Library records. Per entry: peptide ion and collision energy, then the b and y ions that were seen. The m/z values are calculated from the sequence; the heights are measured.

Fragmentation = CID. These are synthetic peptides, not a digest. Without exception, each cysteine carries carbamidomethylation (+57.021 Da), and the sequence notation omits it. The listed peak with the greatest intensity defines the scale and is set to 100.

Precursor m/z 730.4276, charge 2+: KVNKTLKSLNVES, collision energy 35
```
(228.1707 1) "b2"
(235.0925 1) "y2"
(334.1609 1) "y3"
(342.2136 2) "b3"
(388.7111 1) "y7^2"
(445.2531 1) "y8^2"
(448.2038 1) "y4"
(450.2873 1) "b8^2"
(470.3085 11) "b4"
(559.8244 1) "y10^2"
(561.2878 1) "y5"
(563.8508 6) "b10^2"
(571.3562 3) "b5"
(613.3850 37) "b11^2"
(616.8459 5) "y11^2"
(648.3199 5) "y6"
(666.3801 11) "y12^2"
(677.9062 100) "b12^2"
(684.4403 11) "b6"
(776.4149 9) "y7"
(812.5353 15) "b7"
(889.4989 6) "y8"
(899.5673 4) "b8"
(990.5466 12) "y9"
(1012.6514 10) "b9"
(1118.6416 3) "y10"
(1126.6942 4) "b10"
(1225.7627 2) "b11"
(1232.6844 5) "y11"
(1331.7529 2) "y12"
(1354.8053 1) "b12"
```

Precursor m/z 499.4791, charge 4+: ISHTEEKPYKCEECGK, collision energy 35
```
(147.1128 1) "y1"
(182.5861 1) "y3^2"
(201.1234 3) "b2"
(204.1343 1) "y2"
(247.1074 1) "y4^2"
(284.6399 1) "b5^2"
(304.1301 1) "y7^3"
(308.1591 1) "b8^3"
(311.6287 1) "y5^2"
(338.1823 2) "b3"
(349.1612 1) "b6^2"
(358.4845 1) "y8^3"
(362.5136 1) "b9^3"
(364.1649 3) "y3"
(390.8354 12) "y9^3"
(391.6440 8) "y6^2"
(405.2119 1) "b10^3"
(413.2087 4) "b7^2"
(433.5338 3) "y10^3"
(439.2299 1) "b4"
(455.6915 2) "y7^2"
(458.5555 1) "b11^3"
(461.7351 1) "b8^2"
(476.5480 20) "y11^3"
(493.2075 3) "y4"
(501.5696 1) "b12^3"
(519.5622 1) "y12^3"
(537.2231 2) "y8^2"
(544.5839 1) "b13^3"
(568.2725 9) "b5"
(585.7495 57) "y9^2"
(597.9274 1) "b14^3"
(598.9310 56) "y14^3"
(607.3142 3) "b10^2"
(622.2501 42) "y5"
(627.9417 100) "y15^3"
(649.7970 3) "y10^2"
(687.3295 1) "b11^2"
(697.3151 7) "b6"
(714.3183 2) "y11^2"
(751.8508 1) "b12^2"
(778.8396 3) "y12^2"
(782.2808 2) "y6"
(825.4101 2) "b7"
(829.3635 13) "y13^2"
(910.3757 1) "y7"
(922.4629 1) "b8"
(1073.4391 1) "y8"
(1085.5262 1) "b9"
(1170.4918 1) "y9"
(1427.6294 1) "y11"
```

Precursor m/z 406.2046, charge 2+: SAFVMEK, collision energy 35
```
(147.1128 3) "y1"
(159.0764 24) "b2"
(276.1554 2) "y2"
(306.1448 12) "b3"
(327.1700 9) "y5^2"
(362.6885 1) "y6^2"
(506.2643 18) "y4"
(536.2537 1) "b5"
(653.3327 100) "y5"
(665.2963 4) "b6"
(724.3698 2) "y6"
```

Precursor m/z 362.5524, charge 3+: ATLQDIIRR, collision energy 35
```
(166.1137 1) "y2^2"
(173.0921 8) "b2"
(175.1190 10) "y1"
(222.6557 1) "y3^2"
(279.1977 8) "y4^2"
(286.1761 1) "b3"
(331.2201 2) "y2"
(336.7112 4) "y5^2"
(400.7405 22) "y6^2"
(414.2347 1) "b4"
(444.3041 3) "y3"
(456.2691 4) "b8^2"
(457.2825 100) "y7^2"
(507.8064 9) "y8^2"
(529.2617 1) "b5"
(557.3882 1) "y4"
(672.4152 1) "y5"
(755.4298 1) "b7"
(800.4737 1) "y6"
```

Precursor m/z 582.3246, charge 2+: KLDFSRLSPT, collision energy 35
```
(217.1183 30) "y2"
(242.1863 7) "b2"
(287.1714 1) "y5^2"
(296.1605 1) "b5^2"
(304.1503 4) "y3"
(357.2133 19) "b3"
(374.2110 2) "b6^2"
(404.2216 1) "y7^2"
(417.2344 1) "y4"
(430.7531 1) "b7^2"
(461.7351 1) "y8^2"
(474.2691 15) "b8^2"
(504.2816 4) "b4"
(518.2771 1) "y9^2"
(522.7955 15) "b9^2"
(573.3355 69) "y5"
(591.3137 2) "b5"
(660.3675 22) "y6"
(747.4148 5) "b6"
(807.4359 62) "y7"
(860.4988 15) "b7"
(922.4629 100) "y8"
(947.5309 41) "b8"
(1035.5470 74) "y9"
(1044.5836 1) "b9"
```

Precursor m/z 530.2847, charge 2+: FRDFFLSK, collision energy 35
```
(234.1448 34) "y2"
(304.1768 7) "b2"
(321.1865 1) "y5^2"
(347.2289 11) "y3"
(357.1739 1) "b5^2"
(378.7000 1) "y6^2"
(413.7159 3) "b6^2"
(419.2037 22) "b3"
(457.2320 5) "b7^2"
(494.2973 9) "y4"
(566.2722 5) "b4"
(641.3657 17) "y5"
(713.3406 29) "b5"
(756.3926 16) "y6"
(826.4246 100) "b6"
(912.4938 1) "y7"
(913.4567 53) "b7"
```

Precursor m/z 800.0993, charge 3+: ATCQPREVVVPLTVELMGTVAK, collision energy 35
```
(238.1474 1) "y5^2"
(317.2183 3) "y3"
(333.1227 1) "b3"
(360.2097 1) "y7^2"
(418.2660 13) "y4"
(422.1925 1) "b7^2"
(461.1813 1) "b4"
(471.7267 3) "b8^2"
(474.2652 1) "y9^2"
(475.2875 34) "y5"
(521.2609 23) "b9^2"
(524.7890 2) "y10^2"
(558.2341 1) "b5"
(570.7952 26) "b10^2"
(581.3311 3) "y11^2"
(606.3279 22) "y6"
(619.3215 10) "b11^2"
(629.8574 100) "y12^2"
(675.8635 17) "b12^2"
(679.3916 15) "y13^2"
(714.3351 3) "b6"
(719.4120 18) "y7"
(726.3874 25) "b13^2"
(728.9258 3) "y14^2"
(775.9216 9) "b14^2"
(778.4600 9) "y15^2"
(840.4429 21) "b15^2"
(842.9813 2) "y16^2"
(843.3777 3) "b7"
(848.4546 27) "y8"
(896.9849 44) "b16^2"
(942.4462 7) "b8"
(947.5230 17) "y9"
(962.5052 65) "b17^2"
(969.5583 6) "y18^2"
(991.0159 41) "b18^2"
(1033.5875 5) "y19^2"
(1041.5146 31) "b9"
(1041.5398 31) "b19^2"
(1048.5707 13) "y10"
(1091.0740 15) "b20^2"
(1113.6029 2) "y20^2"
(1140.5830 60) "b10"
(1161.6548 5) "y11"
(1237.6357 1) "b11"
(1258.7075 36) "y12"
(1350.7198 2) "b12"
(1357.7760 2) "y13"
(1451.7675 1) "b13"
(1456.8444 1) "y14"
(1550.8359 1) "b14"
```

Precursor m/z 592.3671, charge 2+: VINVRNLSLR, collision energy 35
```
(175.1190 40) "y1"
(213.1598 17) "b2"
(288.2030 12) "y2"
(291.6897 1) "b5^2"
(301.6847 1) "y5^2"
(327.2027 35) "b3"
(348.7112 2) "b6^2"
(375.2350 28) "y3"
(379.7352 10) "y6^2"
(405.2532 2) "b7^2"
(426.2711 10) "b4"
(429.2694 21) "y7^2"
(448.7693 3) "b8^2"
(486.2909 24) "y8^2"
(488.3191 25) "y4"
(505.3113 4) "b9^2"
(542.8329 15) "y9^2"
(582.3722 52) "b5"
(602.3621 70) "y5"
(696.4152 18) "b6"
(758.4631 22) "y6"
(809.4992 33) "b7"
(857.5316 2) "y7"
(896.5312 51) "b8"
(971.5745 5) "y8"
(1009.6153 100) "b9"
(1084.6586 1) "y9"
```